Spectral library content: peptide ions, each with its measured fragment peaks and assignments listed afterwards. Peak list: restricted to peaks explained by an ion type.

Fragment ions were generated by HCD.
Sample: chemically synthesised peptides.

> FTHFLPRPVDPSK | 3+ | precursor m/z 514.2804
  120.081	30 <Imm-F>
  147.113	27 <y1>
  221.129	35 <a2>
  249.124	36 <b2>
  313.187	21 <y3-H2O>
  331.198	604 <y3>
  386.182	37 <b3>
  431.575	243 <y11^3>
  465.258	55 <y12^3>
  504.802	23 <y9^2>
  533.250	24 <b4>
  565.309	27 <internal-PRPVD>
  578.330	104 <y10^2>
  596.816	27 <b10-H2O^2>
  605.823	999 <b10^2>
  646.340	23 <b5>
  646.861	149 <y11^2>
  697.381	27 <y12^2>
  697.868	51 <b12^2>
Assignment confidence: 0.99

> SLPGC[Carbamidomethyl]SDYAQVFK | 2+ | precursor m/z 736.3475
  173.128	46 <a2>
  201.123	24 <b2>
  294.180	21 <y2>
  315.111	16 <internal-PGC[Carbamidomethyl]>
  517.172	16 <internal-PGC[Carbamidomethyl]SD>
  559.253	10 <y9^2>
  636.289	999 <y11^2>
  755.408	16 <y6>
  957.467	19 <y8>
  1117.496	15 <y9>
  1174.518	26 <y10>
  1271.572	63 <y11>
Assignment confidence: 0.99